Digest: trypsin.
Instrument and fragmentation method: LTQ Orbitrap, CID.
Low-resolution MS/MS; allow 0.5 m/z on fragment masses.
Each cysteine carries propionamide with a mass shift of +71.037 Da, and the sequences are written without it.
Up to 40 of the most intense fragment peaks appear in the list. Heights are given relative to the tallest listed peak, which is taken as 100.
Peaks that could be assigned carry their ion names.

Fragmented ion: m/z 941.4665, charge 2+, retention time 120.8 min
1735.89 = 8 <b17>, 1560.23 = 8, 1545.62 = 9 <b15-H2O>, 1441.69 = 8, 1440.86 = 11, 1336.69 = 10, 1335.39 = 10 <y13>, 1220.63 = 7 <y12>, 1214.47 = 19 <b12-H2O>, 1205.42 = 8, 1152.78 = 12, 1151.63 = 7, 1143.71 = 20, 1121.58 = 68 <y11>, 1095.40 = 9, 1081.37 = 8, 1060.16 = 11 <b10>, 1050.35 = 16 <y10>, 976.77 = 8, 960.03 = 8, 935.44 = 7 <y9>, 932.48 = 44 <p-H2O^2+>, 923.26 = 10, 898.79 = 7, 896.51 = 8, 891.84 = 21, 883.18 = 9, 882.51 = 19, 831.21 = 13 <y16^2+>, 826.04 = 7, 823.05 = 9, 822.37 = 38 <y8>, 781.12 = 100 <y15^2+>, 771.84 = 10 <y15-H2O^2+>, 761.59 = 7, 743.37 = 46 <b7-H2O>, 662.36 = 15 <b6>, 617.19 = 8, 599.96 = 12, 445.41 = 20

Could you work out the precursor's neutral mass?
A neutral mass of 1880.918 Da follows from (m/z − 1.00728) × 2.

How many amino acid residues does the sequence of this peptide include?
It has 18 residues.

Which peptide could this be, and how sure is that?
YGTPQDVADLTAFLAGDK
How sure: 99%

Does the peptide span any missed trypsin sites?
No missed cleavages.